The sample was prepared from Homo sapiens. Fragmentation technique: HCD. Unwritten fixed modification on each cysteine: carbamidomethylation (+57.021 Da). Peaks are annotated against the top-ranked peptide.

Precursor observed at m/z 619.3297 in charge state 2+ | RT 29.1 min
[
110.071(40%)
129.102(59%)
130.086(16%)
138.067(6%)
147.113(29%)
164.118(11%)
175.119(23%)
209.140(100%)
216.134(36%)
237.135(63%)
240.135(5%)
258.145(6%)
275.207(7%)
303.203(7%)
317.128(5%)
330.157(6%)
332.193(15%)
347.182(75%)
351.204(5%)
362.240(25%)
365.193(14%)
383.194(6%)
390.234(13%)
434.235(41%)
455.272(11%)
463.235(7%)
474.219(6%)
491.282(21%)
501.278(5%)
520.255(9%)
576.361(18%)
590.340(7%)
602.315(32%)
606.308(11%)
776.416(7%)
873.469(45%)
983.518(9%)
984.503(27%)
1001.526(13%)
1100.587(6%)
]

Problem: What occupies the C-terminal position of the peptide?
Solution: Lysine, K.

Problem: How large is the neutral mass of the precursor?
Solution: Applying (m/z − 1.00728) × 2 yields 1236.645 Da.

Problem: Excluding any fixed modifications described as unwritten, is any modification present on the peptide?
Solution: None.

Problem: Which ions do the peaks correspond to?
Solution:
  110.071 immonium H
  129.102 y1-H2O
  130.086 y1-NH3
  147.113 y1
  209.140 a2
  237.135 b2
  303.203 y3
  347.182 b3-H2O
  365.193 b3
  383.194 internal PAVD
  390.234 y4
  491.282 y5
  606.308 y6
  776.416 y8
  873.469 y9
  983.518 y10-H2O
  984.503 y10-NH3
  1001.526 y10
  1100.587 y11

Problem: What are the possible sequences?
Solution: HVQPAVDTSGVK, probability 0.99

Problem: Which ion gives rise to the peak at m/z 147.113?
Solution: The peak at m/z 147.113 is assigned to y1, which represents the last residue (K), charge 1+.

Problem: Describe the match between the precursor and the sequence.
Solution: Referenced to the computed m/z of 619.3304, the error is -1.1 ppm.